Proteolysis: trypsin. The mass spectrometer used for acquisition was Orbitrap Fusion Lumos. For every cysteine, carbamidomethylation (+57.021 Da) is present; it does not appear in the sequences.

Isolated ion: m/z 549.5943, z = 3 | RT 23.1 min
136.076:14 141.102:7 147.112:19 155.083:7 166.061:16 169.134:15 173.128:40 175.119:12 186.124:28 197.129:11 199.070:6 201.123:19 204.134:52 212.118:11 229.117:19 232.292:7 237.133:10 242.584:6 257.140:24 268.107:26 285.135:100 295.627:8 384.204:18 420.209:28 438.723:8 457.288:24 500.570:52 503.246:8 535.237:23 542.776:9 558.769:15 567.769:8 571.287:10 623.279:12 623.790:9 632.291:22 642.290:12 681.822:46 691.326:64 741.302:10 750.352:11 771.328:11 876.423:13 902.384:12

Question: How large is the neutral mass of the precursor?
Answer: 1645.761 Da, obtained as 3 × (m/z − 1.00728).

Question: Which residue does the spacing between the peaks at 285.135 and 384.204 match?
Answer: Observed 99.069, residue mass 99.068, matched to valine (V).

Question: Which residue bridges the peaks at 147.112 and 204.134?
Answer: gap=57.022; residue=glycine (G); residue mass=57.021

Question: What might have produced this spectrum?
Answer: FHVEEEGKGVDSEGK (99%)

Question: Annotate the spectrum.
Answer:
y1: 147.112
y2-H2O: 186.124
int(VE-CO): 201.123
y2: 204.134
int(VE): 229.117
int(HV): 237.133
a2: 257.140
b2: 285.135
b3: 384.204
y4: 420.209
y9++: 438.723
y14+++: 500.570
y10++: 503.246
y5: 535.237
y11-H2O++: 558.769
y11++: 567.769
y12-H2O++: 623.279
y12++: 632.291
b5: 642.290
y13++: 681.822
y7: 691.326
y14++: 750.352
b6: 771.328